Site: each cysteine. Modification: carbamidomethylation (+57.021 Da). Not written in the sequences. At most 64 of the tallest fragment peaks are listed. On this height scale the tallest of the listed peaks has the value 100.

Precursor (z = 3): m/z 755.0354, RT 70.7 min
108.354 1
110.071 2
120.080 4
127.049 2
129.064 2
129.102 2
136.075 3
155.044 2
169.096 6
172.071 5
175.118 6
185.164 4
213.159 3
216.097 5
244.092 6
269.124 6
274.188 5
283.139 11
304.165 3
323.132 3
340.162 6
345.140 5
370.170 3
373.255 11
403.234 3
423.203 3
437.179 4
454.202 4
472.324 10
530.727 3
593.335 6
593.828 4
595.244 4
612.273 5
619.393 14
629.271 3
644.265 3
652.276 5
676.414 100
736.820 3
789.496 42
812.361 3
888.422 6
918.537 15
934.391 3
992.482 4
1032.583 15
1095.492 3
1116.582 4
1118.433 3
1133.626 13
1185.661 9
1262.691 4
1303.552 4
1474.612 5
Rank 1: GNPANSASSGGTETNEIGFVVVR 99%
Elemental formula: C94H151N29O36 | Calculated monoisotopic mass: 2262.0877 Da | Error: -1.4 ppm | Matched intensity: 78% | Bond coverage: 15 of 22 | Taxon: Toxoplasma gondii | Observed mass: 2262.084 Da | Order taken from the database: G1-N2, S6-A7, S8-E13
Assignments:
676.414: y6
789.496: y7
1032.583: y9
918.537: y8
619.393: y5
1133.626: y10
283.139: internal NPA
373.255: y3
472.324: y4
340.162: b4
244.092: internal NE
175.118: y1
169.096: internal PA
269.124: b3
172.071: b2
216.097: internal TN
274.188: y2
612.273: b7
345.140: internal ETN
1474.612: b16
595.244: b7-NH3
120.080: Imm-F
437.179: b5-NH3
454.202: b5
323.132: b4-NH3
403.234: internal GFVV
370.170: internal PANS
304.165: internal GFV
155.044: b2-NH3

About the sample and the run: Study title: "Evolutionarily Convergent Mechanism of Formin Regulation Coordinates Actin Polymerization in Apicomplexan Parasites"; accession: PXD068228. Source organism: Toxoplasma gondii ME49. Experimental condition: strain: ME49; extract: in-gel tryptic digest. Protease used: trypsin. Instrument = Orbitrap Eclipse.